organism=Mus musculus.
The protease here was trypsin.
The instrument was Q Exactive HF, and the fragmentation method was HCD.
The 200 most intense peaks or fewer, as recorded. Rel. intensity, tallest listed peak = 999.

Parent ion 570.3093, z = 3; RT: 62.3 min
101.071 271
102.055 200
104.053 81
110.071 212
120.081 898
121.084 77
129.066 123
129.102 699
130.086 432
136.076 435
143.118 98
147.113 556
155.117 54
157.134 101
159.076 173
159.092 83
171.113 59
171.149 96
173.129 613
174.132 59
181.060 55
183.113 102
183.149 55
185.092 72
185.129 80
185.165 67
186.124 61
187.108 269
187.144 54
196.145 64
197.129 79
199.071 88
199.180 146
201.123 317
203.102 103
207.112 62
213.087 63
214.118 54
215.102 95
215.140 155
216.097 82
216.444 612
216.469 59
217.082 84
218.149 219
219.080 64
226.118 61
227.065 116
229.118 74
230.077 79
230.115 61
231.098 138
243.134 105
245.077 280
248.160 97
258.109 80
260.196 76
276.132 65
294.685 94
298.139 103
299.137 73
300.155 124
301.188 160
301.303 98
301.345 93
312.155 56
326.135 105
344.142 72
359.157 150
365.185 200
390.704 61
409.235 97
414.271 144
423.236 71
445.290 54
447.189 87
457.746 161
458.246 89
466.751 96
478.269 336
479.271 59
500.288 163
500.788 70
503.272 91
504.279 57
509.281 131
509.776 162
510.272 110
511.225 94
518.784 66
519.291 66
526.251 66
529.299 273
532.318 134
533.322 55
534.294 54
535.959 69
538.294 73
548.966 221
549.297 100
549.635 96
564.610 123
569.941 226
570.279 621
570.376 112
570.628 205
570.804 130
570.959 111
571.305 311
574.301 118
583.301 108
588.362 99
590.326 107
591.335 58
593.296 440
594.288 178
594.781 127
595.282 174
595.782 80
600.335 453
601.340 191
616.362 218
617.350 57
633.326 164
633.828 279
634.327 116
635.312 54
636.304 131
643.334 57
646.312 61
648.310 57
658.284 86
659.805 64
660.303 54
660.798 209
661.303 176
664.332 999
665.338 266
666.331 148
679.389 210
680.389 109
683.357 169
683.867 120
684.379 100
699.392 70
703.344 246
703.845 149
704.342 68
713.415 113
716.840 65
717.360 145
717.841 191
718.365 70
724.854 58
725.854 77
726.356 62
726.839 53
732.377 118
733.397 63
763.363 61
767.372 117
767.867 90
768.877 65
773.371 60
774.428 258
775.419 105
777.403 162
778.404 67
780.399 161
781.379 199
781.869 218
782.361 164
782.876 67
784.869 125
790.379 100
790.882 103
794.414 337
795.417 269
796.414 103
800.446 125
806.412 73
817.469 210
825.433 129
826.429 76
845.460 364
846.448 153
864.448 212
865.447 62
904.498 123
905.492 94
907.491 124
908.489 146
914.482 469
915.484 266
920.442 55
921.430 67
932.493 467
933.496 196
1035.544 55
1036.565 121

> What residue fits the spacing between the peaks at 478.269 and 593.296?
Spacing 115.027 -> aspartate (D), residue mass 115.027.

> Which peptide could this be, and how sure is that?
#1 FQRAITGASLADIM[Oxidation]AK, 0.99

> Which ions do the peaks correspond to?
101.071 -> imm Q, 104.053 -> imm M, 120.081 -> imm F, 121.084 -> imm F+i, 129.102 -> y1-H2O, 130.086 -> y1-NH3, 147.113 -> y1, 201.123 -> y2-NH3, 216.097 -> internal GAS, 218.149 -> y2, 230.115 -> internal TGA, 243.134 -> b4-H2O(2+), 276.132 -> b2, 300.155 -> internal LAD, 301.188 -> y3-CH4SO, 365.185 -> y3, 414.271 -> y4-CH4SO, 423.236 -> b8(2+), 447.189 -> internal ADIM[Oxidation], 457.746 -> b9-H2O(2+), 458.246 -> b9-H2O(2+)+i, 466.751 -> b9(2+), 478.269 -> y4, 479.271 -> y4+i, 503.272 -> b4, 504.279 -> b4+i, 529.299 -> y5-CH4SO, 588.362 -> a5, 593.296 -> y5, 600.335 -> y6-CH4SO, 601.340 -> y6-CH4SO+i, 616.362 -> b5, 664.332 -> y6, 665.338 -> y6+i, 699.392 -> b6-H2O, 713.415 -> y7-CH4SO, 774.428 -> b7, 800.446 -> y8-CH4SO, 817.469 -> a8, 845.460 -> b8, 864.448 -> y8, 865.447 -> y8+i, 904.498 -> a9, 914.482 -> b9-H2O, 915.484 -> b9-H2O+i, 932.493 -> b9, 933.496 -> b9+i

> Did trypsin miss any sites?
Count: 1. Location: after R3.

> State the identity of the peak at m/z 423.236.
The peak at m/z 423.236 is b8(2+): the first 8 residues (FQRAITGA), charge 2+.